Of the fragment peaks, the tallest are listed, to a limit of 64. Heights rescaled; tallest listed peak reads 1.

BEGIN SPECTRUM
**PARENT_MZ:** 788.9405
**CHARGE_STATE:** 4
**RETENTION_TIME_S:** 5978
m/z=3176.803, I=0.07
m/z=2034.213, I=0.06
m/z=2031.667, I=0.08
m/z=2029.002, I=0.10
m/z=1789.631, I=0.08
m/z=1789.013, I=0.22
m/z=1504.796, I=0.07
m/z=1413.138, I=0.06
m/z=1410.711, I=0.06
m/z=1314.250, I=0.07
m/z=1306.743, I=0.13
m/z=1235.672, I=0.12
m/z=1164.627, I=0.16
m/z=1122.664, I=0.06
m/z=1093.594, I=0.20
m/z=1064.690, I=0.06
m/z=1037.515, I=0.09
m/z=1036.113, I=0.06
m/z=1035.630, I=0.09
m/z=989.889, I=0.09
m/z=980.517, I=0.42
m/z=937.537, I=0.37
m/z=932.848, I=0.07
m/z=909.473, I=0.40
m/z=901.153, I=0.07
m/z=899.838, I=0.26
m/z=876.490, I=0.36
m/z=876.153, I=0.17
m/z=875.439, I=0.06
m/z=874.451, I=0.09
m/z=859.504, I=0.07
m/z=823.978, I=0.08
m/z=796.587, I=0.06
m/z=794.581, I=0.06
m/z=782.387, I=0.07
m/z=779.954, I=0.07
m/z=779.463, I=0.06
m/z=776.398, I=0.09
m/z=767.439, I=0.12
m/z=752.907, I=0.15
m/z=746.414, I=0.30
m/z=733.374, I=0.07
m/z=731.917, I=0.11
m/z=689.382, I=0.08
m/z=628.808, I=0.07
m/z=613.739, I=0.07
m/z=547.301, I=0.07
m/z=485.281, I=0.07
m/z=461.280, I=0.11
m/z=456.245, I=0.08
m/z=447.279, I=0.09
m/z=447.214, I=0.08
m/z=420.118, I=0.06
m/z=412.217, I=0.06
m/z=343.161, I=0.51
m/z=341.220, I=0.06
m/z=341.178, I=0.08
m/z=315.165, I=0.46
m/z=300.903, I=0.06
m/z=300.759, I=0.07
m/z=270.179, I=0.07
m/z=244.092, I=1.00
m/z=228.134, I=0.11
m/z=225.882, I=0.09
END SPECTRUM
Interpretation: DAGVIAGLNVLRIINEPTAAAIAYGLDRTGK
Estimated confidence: 90%
Close rivals: -
Modifications: none
Elemental formula: C139H234N40O43
Calculated monoisotopic mass: 3151.7353 Da
Precursor mass error: -0.8 ppm
Intensity explained: 65%
Protein match: Heat shock 70 kDa protein 1A (HSPA1A, P0DMV8)
Taxon: Homo sapiens
Measured neutral mass: 3151.733 Da
Stretches of unproven order: D1-G3, G7-I14, N15-E16, P17-A19, L26-D27, R28-K31
Matched peaks: 244.092 -> b_3, 343.161 -> b_4, 315.165 -> a_4, 980.517 -> y_9, 909.473 -> y_8, 937.537 -> y_27 3+, 876.490 -> y_25 3+ iso1, 746.414 -> y_7, 899.838 -> y_26 3+, 1093.594 -> y_10, 876.153 -> y_25 3+, 1164.627 -> y_11, 752.907 -> y_15 2+, 1235.672 -> y_12, 228.134 -> internal-LN, 461.280 -> y_4, 874.451 -> y_17 2+, 456.245 -> b_5, 341.178 -> internal-PTAA, 689.382 -> y_6, 547.301 -> y_10 2+, 1504.796 -> y_15, 270.179 -> internal-GVI, 412.217 -> internal-PTAAA

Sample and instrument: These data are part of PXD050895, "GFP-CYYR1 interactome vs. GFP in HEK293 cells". The analysed material came from Homo sapiens. Peptides were produced with trypsin as the protease. These are HCD spectra acquired on Q Exactive HF-X.